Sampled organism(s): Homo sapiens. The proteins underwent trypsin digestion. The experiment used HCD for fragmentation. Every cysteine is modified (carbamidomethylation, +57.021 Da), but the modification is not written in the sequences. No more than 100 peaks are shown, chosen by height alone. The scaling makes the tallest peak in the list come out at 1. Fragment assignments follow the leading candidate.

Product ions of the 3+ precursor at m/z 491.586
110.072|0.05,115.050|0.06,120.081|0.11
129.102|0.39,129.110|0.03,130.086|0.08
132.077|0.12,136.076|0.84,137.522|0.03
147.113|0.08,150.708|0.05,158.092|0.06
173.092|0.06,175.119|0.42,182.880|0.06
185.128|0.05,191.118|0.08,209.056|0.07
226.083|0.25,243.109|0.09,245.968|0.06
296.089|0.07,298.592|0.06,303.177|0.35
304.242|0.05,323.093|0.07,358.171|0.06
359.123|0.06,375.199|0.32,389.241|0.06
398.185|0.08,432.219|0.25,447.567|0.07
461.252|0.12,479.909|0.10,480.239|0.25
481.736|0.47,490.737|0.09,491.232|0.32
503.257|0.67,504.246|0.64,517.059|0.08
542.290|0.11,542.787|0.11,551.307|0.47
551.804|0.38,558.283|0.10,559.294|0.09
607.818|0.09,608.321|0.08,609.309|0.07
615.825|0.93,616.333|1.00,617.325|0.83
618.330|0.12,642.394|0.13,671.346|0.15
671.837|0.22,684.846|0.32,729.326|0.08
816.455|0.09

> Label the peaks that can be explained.
175.119	y1
303.177	y2
432.219	y3
503.257	y4
616.333	y5
816.455	y7
551.307	y9^2
615.825	y10^2
243.109	b2
158.092	y1-NH3
671.346	y11-NH3^2
226.083	b2-NH3
185.128	int LA
551.804	y9^2+i

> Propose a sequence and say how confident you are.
{"NQEERSLLAEQR": "99%"}